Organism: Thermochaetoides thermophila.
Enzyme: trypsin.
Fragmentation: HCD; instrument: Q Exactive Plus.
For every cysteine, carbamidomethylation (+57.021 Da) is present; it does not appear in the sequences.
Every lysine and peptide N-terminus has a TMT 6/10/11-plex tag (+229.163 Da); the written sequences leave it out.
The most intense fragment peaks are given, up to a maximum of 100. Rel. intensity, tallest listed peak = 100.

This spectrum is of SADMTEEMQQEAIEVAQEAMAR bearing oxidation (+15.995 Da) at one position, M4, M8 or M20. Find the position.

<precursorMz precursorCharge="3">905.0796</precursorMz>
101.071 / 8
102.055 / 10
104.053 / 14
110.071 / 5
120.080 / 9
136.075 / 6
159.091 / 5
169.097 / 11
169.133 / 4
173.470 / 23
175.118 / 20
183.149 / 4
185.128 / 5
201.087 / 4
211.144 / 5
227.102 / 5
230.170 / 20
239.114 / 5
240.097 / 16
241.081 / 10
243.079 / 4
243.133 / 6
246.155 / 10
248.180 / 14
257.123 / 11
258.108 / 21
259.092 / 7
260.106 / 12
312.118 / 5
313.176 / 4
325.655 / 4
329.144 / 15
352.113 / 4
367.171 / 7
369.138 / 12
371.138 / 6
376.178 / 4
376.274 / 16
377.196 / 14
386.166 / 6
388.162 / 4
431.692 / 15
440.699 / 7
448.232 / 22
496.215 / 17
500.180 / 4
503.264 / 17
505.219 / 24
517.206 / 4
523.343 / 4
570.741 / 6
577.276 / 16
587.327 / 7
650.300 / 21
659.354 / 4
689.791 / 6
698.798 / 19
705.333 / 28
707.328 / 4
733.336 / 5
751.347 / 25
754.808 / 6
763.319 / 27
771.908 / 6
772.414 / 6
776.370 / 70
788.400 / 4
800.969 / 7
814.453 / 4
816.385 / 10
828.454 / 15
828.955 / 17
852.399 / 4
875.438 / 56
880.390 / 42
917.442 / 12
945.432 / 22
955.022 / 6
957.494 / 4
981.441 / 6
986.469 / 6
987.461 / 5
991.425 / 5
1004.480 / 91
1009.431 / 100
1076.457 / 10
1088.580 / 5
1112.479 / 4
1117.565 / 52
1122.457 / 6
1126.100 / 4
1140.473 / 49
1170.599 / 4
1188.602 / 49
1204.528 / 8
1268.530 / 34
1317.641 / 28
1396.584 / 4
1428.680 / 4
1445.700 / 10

For b5 at 751.347, b6 at 880.390 and b7 at 1009.431, M4 gives a match and placement on M8 gives none. A modification at M4 accounts for y7 at 776.370, y9 at 1004.480 and b7 at 1009.431, whereas one at M20 does not. The site is M4, that is, SADM[Oxidation]TEEMQQEAIEVAQEAMAR.

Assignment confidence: very strong
Ion assignments: 101.071 -> imm Q, 102.055 -> imm E, 104.053 -> imm M, 175.118 -> y1, 185.128 -> AI internal, 201.087 -> EA internal, 230.170 -> tag ion, 240.097 -> QE-H2O internal, 241.081 -> EE-H2O internal, 243.133 -> IE internal, 246.155 -> y2, 257.123 -> QQ internal, 258.108 -> QE internal, 259.092 -> EE internal, 260.106 -> MQ internal, 329.144 -> QEA internal, 377.196 -> y3, 386.166 -> QQE internal, 388.162 -> MQQ internal, 448.232 -> y4, 503.264 -> b3, 517.206 -> EMQQ internal, 577.276 -> y5, 650.300 -> b4, 705.333 -> y6, 733.336 -> b5-H2O, 751.347 -> b5, 776.370 -> y7, 852.399 -> a6, 875.438 -> y8, 880.390 -> b6, 945.432 -> b7-CH4SO, 981.441 -> a7, 986.469 -> y9-H2O, 987.461 -> y9-NH3, 991.425 -> b7-H2O, 1004.480 -> y9, 1009.431 -> b7, 1112.479 -> a8, 1117.565 -> y10, 1122.457 -> b8-H2O, 1140.473 -> b8, 1170.599 -> y11-H2O, 1188.602 -> y11, 1204.528 -> b9-CH4SO, 1268.530 -> b9, 1317.641 -> y12, 1396.584 -> b10, 1428.680 -> y13-NH3, 1445.700 -> y13